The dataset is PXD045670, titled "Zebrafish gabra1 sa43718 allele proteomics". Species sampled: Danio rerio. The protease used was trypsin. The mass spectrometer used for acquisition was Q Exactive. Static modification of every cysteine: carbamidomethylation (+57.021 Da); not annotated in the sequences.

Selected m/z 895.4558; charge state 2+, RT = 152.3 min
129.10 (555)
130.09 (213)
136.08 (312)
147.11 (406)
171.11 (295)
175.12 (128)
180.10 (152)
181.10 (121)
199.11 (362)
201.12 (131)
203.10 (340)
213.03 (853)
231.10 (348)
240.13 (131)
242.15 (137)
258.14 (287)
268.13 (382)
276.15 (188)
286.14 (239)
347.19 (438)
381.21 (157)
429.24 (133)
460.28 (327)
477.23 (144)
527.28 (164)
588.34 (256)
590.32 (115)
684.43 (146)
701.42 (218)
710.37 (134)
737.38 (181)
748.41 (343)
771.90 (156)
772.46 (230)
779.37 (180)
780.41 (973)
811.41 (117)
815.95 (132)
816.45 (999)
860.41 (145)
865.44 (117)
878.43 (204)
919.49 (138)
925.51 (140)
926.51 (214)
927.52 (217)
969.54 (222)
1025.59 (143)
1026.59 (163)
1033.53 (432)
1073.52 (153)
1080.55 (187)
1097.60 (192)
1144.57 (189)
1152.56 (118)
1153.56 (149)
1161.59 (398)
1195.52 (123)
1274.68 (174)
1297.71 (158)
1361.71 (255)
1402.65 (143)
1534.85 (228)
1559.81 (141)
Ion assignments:
y1: 147.11
y2: 276.15
y3: 347.19
y4: 460.28
y5: 588.34
y6: 701.42
y7: 772.46
y8: 919.49
y9: 1033.53
y10: 1161.59
y11: 1274.68
y12: 1361.71
y14: 1559.81
y14++: 780.41
b2: 231.10
y1-H2O: 129.10
y1-NH3: 130.09
y2-H2O: 258.14
y9-CH4SO: 969.54
y10-CH4SO: 1097.60
y10-NH3: 1144.57
y12-CH4SO: 1297.71
y14-CH4SO++: 748.41
y14-NH3++: 771.90
a2: 203.10
int. PTS-H2O: 268.13
int. PTS: 286.14
int. PTSLQ: 527.28
Possible sequences: {"TEPTSLQNM(+15.99)ALQLAEK": 0.99}
Modified residues: oxidation on M9
Elemental formula: C75H128N20O28S
Precursor mass error: +2.4 ppm
Taxon: Danio rerio
Neutral mass: 1788.897 Da
Residues whose order the peaks leave open: T1-E2, P3-T4